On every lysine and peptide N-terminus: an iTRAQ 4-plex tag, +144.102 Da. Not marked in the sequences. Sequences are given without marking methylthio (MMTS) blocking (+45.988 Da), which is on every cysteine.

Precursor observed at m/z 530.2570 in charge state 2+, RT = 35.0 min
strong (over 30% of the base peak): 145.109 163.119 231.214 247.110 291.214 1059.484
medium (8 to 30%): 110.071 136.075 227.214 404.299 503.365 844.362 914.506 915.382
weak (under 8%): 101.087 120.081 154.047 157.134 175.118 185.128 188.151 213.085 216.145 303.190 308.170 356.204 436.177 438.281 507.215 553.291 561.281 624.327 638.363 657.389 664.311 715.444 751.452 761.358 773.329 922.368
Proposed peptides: {"AACACLK": "99%"}
Modifications: only the fixed ones | Chemical formula: C37[13C]6H78N10[15N]2O10S4 | Theoretical neutral mass: 1058.4989 Da | Precursor error: +0.5 ppm | Intensity explained: 25% | Bond coverage: 6 of 6 | Order taken from the database: none
Annotation:
mz,ion
145.109,whole tag
188.151,a1
216.145,b1
291.214,y1
404.299,y2
436.177,b3
507.215,b4
553.291,y3
624.327,y4
773.329,y5
844.362,y6

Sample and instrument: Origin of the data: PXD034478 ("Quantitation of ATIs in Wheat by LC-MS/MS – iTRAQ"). Organisms in this study: Triticum aestivum and Triticum turgidum subsp. durum. Flour extracted with 50% 1-propanol/Tris/DTT (total extractable protein), acetone precipitation, trypsin digestion, iTRAQ 4-plex labelling, high-pH RP fractionation into 12 fractions, nanoLC on PepMap C18 with Q Exactive HF DDA. Sample conditions: material: wholemeal flour (grain); extract: total extractable protein (50% 1-propanol, Tris-HCl, DTT), tryptic peptides; itraq mix: control cultivar (114, 116) and ATI-silenced line (115, 117). Enzyme used for proteolysis: trypsin. Measured on Q Exactive HF.